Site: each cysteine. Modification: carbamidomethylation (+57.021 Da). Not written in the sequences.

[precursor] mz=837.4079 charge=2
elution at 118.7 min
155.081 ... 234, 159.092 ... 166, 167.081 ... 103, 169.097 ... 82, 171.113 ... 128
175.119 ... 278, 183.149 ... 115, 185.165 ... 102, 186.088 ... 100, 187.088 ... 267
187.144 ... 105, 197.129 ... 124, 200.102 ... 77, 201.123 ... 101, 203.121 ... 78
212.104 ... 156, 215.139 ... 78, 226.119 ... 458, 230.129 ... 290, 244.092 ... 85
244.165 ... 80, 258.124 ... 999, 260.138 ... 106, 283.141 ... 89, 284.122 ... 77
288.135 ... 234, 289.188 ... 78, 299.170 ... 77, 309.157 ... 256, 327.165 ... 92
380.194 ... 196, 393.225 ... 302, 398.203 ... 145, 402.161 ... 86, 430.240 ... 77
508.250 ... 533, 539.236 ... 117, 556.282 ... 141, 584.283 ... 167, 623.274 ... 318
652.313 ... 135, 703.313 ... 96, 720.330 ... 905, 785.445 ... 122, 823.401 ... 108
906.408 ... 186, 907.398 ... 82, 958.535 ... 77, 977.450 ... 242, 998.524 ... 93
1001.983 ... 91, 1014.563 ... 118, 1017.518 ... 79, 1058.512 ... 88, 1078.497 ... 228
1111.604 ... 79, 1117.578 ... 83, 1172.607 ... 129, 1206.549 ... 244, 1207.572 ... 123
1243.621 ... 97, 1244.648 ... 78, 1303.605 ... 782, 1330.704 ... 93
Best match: AWLPGATAWPN[Deamidated]DFAR [98%]
Modified residues: deamidation on N11
Molecular formula: C79H108N20O21
Theoretical neutral mass: 1672.7998 Da
Intensity explained: 58%
From protein: Thiamine monophosphate synthase (thiE, Q1LS24)
Residues: 132-146
Organism: Cupriavidus metallidurans
Neutral mass: 1672.801 Da
Peak labels:
155.081 ... 234 <int PG>, 159.092 ... 166 <Imm-W>, 167.081 ... 103 <?>, 169.097 ... 82 <?>, 171.113 ... 128 <?>
175.119 ... 278 <y1+>, 183.149 ... 115 <?>, 185.165 ... 102 <?>, 186.088 ... 100 <?>, 187.088 ... 267 <?>
187.144 ... 105 <?>, 197.129 ... 124 <?>, 200.102 ... 77 <?>, 201.123 ... 101 <?>, 203.121 ... 78 <?>
212.104 ... 156 <?>, 215.139 ... 78 <?>, 226.119 ... 458 <int PGA>, 230.129 ... 290 <a2+>, 244.092 ... 85 <?>
244.165 ... 80 <?>, 258.124 ... 999 <b2+>, 260.138 ... 106 <?>, 283.141 ... 89 <?>, 284.122 ... 77 <?>
288.135 ... 234 <?>, 289.188 ... 78 <?>, 299.170 ... 77 <?>, 309.157 ... 256 <?>, 327.165 ... 92 <int PGAT>
380.194 ... 196 <?>, 393.225 ... 302 <y3+>, 398.203 ... 145 <int PGATA>, 402.161 ... 86 <?>, 430.240 ... 77 <?>
508.250 ... 533 <y4+>, 539.236 ... 117 <?>, 556.282 ... 141 <?>, 584.283 ... 167 <int PGATAW>, 623.274 ... 318 <y5+>
652.313 ... 135 <y12++>, 703.313 ... 96 <y6-NH3+>, 720.330 ... 905 <y6+>, 785.445 ... 122 <?>, 823.401 ... 108 <?>
906.408 ... 186 <y7+>, 907.398 ... 82 <?>, 958.535 ... 77 <?>, 977.450 ... 242 <y8+>, 998.524 ... 93 <?>
1001.983 ... 91 <?>, 1014.563 ... 118 <?>, 1017.518 ... 79 <?>, 1058.512 ... 88 <?>, 1078.497 ... 228 <y9+>
1111.604 ... 79 <?>, 1117.578 ... 83 <?>, 1172.607 ... 129 <?>, 1206.549 ... 244 <y11+>, 1207.572 ... 123 <?>
1243.621 ... 97 <?>, 1244.648 ... 78 <?>, 1303.605 ... 782 <y12+>, 1330.704 ... 93 <?>

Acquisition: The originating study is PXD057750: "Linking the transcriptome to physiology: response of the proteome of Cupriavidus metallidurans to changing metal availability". Taxon: Cupriavidus metallidurans CH34. Sample conditions: medium: Tris-buffered mineral salt medium with sodium gluconate. The digestion used trypsin. Instrument = Orbitrap Exploris 480; fragmentation = HCD.